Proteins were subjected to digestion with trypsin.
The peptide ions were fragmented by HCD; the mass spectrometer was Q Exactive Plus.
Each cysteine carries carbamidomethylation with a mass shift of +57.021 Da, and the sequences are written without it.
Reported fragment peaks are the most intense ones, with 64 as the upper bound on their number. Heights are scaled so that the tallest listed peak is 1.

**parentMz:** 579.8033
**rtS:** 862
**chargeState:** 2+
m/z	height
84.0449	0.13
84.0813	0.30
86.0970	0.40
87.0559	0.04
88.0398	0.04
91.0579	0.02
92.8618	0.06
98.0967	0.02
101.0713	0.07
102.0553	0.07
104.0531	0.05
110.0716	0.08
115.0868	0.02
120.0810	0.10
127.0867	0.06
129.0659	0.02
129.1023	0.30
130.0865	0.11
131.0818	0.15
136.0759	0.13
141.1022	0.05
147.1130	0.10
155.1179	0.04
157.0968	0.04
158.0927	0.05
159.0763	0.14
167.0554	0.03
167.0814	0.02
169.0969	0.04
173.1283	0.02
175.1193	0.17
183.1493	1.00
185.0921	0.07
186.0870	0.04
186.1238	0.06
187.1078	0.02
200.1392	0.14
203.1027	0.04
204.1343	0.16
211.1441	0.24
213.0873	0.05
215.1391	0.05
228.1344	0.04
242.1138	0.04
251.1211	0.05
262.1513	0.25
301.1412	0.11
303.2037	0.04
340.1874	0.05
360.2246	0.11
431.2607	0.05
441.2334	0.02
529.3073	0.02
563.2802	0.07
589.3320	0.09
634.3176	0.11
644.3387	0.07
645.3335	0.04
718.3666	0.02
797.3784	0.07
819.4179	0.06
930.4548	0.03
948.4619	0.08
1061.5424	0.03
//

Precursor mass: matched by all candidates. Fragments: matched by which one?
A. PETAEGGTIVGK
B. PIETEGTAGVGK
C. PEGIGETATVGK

Option B.

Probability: 99%
Assigned peaks: a2 at 183.1493 | Imm-L/I at 86.0970 | Imm-K-NH3 at 84.0813 | y1-H2O at 129.1023 | b2 at 211.1441 | y2 at 204.1343 | internal-GT-CO at 131.0818 | internal-GT at 159.0763 | Imm-E-H2O at 84.0449 | y4 at 360.2246 | y1-NH3 at 130.0865 | y1 at 147.1130 | y7 at 589.3320 | y10 at 948.4619 | internal-AG-CO at 101.0713 | Imm-E at 102.0553 | y9 at 819.4179 | y2-H2O at 186.1238 | y5 at 431.2607 | b3 at 340.1874 | internal-AGV at 228.1344 | y3 at 303.2037 | internal-GV at 157.0968 | y11 at 1061.5424 | y10-H2O at 930.4548 | y2-NH3 at 187.1078 | internal-AG at 129.0659 | y8 at 718.3666 | b4 at 441.2334